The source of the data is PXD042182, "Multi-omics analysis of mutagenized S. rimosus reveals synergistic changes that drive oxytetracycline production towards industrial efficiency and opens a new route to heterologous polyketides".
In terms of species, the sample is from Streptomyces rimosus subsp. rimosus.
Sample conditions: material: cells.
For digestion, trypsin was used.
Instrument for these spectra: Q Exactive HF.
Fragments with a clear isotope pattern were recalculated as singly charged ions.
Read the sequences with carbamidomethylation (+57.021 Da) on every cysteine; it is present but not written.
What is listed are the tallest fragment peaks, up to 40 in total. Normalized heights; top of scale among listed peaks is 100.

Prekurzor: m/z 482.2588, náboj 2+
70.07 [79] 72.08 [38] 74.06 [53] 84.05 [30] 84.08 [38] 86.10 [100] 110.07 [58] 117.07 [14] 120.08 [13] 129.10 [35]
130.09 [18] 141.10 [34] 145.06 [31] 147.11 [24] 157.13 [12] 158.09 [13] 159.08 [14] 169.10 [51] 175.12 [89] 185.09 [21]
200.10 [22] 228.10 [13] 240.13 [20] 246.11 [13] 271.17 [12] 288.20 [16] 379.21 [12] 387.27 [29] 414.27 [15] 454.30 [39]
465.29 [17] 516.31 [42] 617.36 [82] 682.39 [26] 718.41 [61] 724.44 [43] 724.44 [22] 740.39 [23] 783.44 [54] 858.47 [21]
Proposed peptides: {"SGTTTEVLR": 0.99}
Modifications: none; Calculated mass: 962.5033 Da; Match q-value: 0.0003; Protein match: Glutamine--fructose-6-phosphate aminotransferase (Isomerizing) (glmS1, A0ABY3YVB5); Observed mass: 962.503 Da; Order taken from the database: S1-G2
Annotation: 72.08 = imm. V, 74.06 = imm. T, 84.05 = imm. E-H2O, 86.10 = imm. L/I, 117.07 = a_2, 145.06 = b_2, 158.09 = y_1-NH3, 159.08 = internal GT, 175.12 = y_1, 228.10 = b_3-H2O, 246.11 = b_3, 271.17 = y_2-NH3, 288.20 = y_2, 387.27 = y_3, 516.31 = y_4, 617.36 = y_5, 718.41 = y_6, 858.47 = y_8-H2O